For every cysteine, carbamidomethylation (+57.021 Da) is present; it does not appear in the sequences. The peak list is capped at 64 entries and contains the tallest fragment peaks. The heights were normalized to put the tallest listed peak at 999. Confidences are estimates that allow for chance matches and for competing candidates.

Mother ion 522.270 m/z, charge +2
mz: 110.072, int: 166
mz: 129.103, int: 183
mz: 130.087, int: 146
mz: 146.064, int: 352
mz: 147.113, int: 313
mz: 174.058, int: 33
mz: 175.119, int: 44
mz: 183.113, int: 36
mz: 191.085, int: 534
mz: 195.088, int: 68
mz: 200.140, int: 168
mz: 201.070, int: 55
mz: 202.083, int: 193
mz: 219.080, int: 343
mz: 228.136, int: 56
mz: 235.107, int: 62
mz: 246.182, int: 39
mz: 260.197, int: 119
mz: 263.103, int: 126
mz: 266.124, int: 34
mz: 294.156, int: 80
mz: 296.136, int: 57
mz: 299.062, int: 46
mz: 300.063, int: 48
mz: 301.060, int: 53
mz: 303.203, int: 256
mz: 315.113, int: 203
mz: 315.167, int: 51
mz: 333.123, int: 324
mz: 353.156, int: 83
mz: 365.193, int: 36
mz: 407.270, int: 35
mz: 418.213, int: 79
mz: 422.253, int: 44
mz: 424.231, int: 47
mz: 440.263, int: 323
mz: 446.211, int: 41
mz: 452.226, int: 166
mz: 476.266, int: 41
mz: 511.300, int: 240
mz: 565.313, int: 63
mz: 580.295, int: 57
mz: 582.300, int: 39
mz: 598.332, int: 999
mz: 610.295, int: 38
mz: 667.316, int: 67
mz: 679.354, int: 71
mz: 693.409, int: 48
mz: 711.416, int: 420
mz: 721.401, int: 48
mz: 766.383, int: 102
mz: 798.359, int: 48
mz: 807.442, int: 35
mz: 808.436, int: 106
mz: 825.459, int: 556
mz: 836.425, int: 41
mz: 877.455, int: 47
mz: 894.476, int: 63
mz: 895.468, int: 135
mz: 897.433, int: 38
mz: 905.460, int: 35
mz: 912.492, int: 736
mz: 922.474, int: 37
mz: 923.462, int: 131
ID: MSNLSAHGVK
Certainty: confident
Calculated mass: 1042.5230 Da; Cleavages seen: 9 of 9; Protein's organism: Homo sapiens; Neutral mass: 1042.525 Da
Labelled peaks: Imm-H (110.072); y1-H2O (129.103); y1-NH3 (130.087); y1 (147.113); a2 (191.085); internal HG (195.088); internal NL-CO (200.140); b2-H2O (201.070); internal SN (202.083); b2 (219.080); internal NL (228.136); y2 (246.182); internal AHG (266.124); internal HGV (294.156); internal SAH (296.136); y3 (303.203); b3-H2O (315.113); internal SNL (315.167); b3 (333.123); internal SAHG (353.156); internal AHGV (365.193); a4 (418.213); y4-H2O (422.253); y4 (440.263); b4 (446.211); y5 (511.300); y6 (598.332); y7-H2O (693.409); y7 (711.416); b8 (798.359); y8-H2O (807.442); y8-NH3 (808.436); y8 (825.459); y9-H2O (894.476); y9-NH3 (895.468); b9 (897.433); y9 (912.492)

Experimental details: The sample originates from Homo sapiens. Recorded for this sample: strain: HEK293T; material: cells; method: Q Exactive, data-dependent MS/MS. MS2 fragmentation method: HCD.